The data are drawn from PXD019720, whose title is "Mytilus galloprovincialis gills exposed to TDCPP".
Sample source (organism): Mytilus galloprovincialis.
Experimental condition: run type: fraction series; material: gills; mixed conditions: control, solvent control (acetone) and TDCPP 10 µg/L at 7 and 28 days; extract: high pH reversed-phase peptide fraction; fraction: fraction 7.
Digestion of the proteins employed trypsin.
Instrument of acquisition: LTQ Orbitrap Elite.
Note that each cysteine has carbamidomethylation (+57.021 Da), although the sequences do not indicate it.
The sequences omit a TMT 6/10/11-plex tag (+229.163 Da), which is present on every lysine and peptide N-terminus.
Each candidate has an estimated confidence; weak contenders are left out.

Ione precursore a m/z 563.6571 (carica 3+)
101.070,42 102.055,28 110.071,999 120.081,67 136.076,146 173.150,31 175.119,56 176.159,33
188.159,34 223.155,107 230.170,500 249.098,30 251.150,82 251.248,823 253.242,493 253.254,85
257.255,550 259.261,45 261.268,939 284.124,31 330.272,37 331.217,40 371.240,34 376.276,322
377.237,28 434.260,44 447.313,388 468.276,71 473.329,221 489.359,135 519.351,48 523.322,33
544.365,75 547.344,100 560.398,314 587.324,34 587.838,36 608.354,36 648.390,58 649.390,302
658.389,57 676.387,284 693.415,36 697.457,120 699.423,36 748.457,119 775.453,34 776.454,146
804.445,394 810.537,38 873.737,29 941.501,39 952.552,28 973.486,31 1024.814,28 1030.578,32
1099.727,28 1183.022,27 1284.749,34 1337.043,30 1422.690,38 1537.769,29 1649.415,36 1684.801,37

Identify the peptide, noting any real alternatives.
FGIEQHVCLK
Estimated probability: 0.99
Next best: n/a

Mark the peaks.
101.07 = immonium Q, 102.06 = immonium E, 110.07 = immonium H, 120.08 = immonium F, 230.17 = intact tag, 376.28 = y1, 377.24 = b1, 434.26 = b2, 489.36 = y2, 519.35 = a3, 547.34 = b3, 648.39 = a4, 649.39 = y3, 676.39 = b4, 748.46 = y4, 776.45 = a5, 804.45 = b5, 941.50 = b6

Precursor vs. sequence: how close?
Error in ppm: +0.5 (calculated m/z 563.6568).

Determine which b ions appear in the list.
b1, b2, b3, b4, b5 and b6.

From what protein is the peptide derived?
Uncharacterized protein (MGAL_10B008668, A0A8B6BGP5), residues 231 to 240.